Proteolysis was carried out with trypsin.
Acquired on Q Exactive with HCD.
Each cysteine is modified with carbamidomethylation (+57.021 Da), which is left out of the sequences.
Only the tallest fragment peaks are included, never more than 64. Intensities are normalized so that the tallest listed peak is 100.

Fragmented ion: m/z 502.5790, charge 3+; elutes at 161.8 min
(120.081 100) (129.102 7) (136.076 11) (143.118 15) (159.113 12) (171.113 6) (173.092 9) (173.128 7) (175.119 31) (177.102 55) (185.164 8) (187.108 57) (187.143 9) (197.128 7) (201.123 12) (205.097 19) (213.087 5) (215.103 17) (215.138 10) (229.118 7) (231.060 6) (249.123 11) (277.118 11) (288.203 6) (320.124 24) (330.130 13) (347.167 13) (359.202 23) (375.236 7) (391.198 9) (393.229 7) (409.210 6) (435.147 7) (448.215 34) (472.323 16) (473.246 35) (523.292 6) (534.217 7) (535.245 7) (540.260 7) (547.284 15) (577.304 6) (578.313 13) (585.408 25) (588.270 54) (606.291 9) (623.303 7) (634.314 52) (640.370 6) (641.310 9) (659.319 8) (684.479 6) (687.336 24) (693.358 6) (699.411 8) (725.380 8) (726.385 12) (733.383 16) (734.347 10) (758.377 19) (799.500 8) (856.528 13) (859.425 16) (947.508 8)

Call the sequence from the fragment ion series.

Precursor m/z = 502.5790, charge = 3+, neutral mass = 1504.715 Da.

y ions read from the C-terminal end; the starting point is water plus a proton (19.018):
y1 175.119: +156.101 = R
y3 359.202: +184.083 = possibly P + S (order not shown)
y4 473.246: +114.044 = N
y5 588.270: +115.024 = D
y6 687.336: +99.066 = V
y7 758.377: +71.041 = A
y8 859.425: +101.048 = T
Going from the last y ion to the whole peptide (MH+): 646.30 = a gap, left open

The b series goes from the N-terminus, and its starting value is a proton (1.007):
b2 205.097: +204.090 = possibly F + G (order not shown)
b3 320.124: +115.027 = D
b4 435.147: +115.023 = D
b5 534.217: +99.070 = V

b 534.217 plus y 859.425 differs from the neutral mass plus two protons by 113.09 = L/I

Putting the steps together: [204.090 Da]DDVLTAVDN[184.083 Da]R. This is not a full sequence. L = Leu or Ile.

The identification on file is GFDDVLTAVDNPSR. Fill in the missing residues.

GF accounts for the 204.090 gap (calc. 204.090).
PS accounts for the 184.083 gap (calc. 184.085).
Total: 1504.716 Da calculated, 1504.715 Da from the precursor.

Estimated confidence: 0.99
Peak identities: imm F 120.081, internal-AV-CO 143.118, internal-AV 171.113, internal-TA 173.092, y1 175.119, a2 177.102, internal-LT-CO 187.143, internal-LT-H2O 197.128, b2 205.097, internal-LT 215.138, internal-DD 231.060, b3 320.124, internal-DDV 330.130, y3 359.202, b4 435.147, y4 473.246, b5 534.217, y5 588.270, y6 687.336, y7 758.377, y8 859.425
Further peaks fit a co-eluting peptide: DVETITLVSVTGDR, 3+, precursor 502.27. Ions: b2 215.103, y3 347.167, y4 448.215, y5 547.284, y6 634.314, b6 659.319, y7 733.383, y9 947.508